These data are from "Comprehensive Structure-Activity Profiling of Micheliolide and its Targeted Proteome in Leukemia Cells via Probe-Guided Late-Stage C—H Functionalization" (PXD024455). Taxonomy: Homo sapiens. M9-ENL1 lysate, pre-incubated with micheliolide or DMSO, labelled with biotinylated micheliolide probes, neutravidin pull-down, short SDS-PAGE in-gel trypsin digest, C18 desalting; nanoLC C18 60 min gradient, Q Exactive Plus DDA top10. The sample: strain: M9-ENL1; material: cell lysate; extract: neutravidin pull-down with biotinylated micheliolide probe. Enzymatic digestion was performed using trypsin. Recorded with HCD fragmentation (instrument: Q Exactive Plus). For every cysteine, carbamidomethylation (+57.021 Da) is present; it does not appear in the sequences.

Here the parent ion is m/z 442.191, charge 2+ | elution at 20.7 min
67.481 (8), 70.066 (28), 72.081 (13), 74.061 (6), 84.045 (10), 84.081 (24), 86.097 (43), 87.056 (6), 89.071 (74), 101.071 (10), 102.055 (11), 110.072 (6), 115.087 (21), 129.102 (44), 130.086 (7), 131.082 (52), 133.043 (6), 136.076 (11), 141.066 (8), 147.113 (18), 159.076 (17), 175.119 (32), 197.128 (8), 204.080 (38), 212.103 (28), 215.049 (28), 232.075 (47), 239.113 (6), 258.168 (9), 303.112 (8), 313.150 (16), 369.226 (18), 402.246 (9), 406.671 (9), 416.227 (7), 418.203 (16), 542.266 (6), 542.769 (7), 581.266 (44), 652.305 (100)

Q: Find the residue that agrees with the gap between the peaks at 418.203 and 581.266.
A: Taking the difference yields 163.063, in agreement with tyrosine (Y), residue mass 163.063.

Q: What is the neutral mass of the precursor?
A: 882.367 Da; that is (m/z − 1.00728) times 2.

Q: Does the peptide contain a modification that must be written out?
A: None to report.

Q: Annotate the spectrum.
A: imm. Q-NH3 at 84.045; imm. Q at 101.071; imm. C(cam) at 133.043; imm. Y at 136.076; y1 at 175.119; a2 at 204.080; b2 at 232.075; b3 at 303.112; y6²⁺ at 406.671; y3 at 418.203; y4 at 581.266; y5 at 652.305

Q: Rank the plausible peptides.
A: ACAYQDR
Reliability: high, 99%
Runners-up: none found

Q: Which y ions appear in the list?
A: y1, y3, y4, y5 and y6.

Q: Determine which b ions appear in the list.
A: b2 and b3.